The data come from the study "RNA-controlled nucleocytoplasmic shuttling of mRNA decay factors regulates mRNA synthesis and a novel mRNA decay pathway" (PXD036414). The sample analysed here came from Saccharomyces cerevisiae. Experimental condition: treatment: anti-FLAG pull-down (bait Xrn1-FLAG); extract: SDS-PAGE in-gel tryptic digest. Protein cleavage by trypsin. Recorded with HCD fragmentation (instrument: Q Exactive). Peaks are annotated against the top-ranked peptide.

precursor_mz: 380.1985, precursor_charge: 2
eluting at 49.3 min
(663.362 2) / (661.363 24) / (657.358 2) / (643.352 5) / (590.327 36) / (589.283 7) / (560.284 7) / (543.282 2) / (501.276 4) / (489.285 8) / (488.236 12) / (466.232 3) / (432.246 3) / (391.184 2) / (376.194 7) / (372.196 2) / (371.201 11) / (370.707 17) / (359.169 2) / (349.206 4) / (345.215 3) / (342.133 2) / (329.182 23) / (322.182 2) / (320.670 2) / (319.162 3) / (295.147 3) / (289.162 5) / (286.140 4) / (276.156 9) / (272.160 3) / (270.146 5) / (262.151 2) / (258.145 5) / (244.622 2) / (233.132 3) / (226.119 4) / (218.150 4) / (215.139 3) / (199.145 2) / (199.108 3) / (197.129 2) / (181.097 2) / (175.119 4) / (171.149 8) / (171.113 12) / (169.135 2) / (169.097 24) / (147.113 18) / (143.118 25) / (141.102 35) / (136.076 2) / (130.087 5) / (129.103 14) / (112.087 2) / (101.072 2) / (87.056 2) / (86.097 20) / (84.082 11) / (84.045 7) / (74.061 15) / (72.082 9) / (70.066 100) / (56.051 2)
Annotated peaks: Imm-P at 70.066; Imm-T at 74.061; Imm-E-H2O at 84.045; Imm-K-NH3 at 84.082; Imm-L/I at 86.097; y1-H2O at 129.103; y1-NH3 at 130.087; a2 at 143.118; y1 at 147.113; b2 at 171.113; int TP-H2O at 181.097; int LT-H2O at 197.129; int TP at 199.108; int LT at 215.139; y4(2+) at 244.622; y2-H2O at 258.145; b3 at 272.160; y2 at 276.156; y5-H2O(2+) at 286.140; y5(2+) at 295.147; y3 at 391.184; b5-H2O at 466.232; y4 at 488.236; y5 at 589.283
Putative IDs:
1. GLTPDEK	0.99
Elemental formula: C32H54N8O13
Mass error: +1.9 ppm
Cleavages seen: 5 of 6
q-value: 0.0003
Protein match: Protein translocation protein SEC63 (SEC63, P14906)
Species: Saccharomyces cerevisiae
Residues whose order the peaks leave open: G1-L2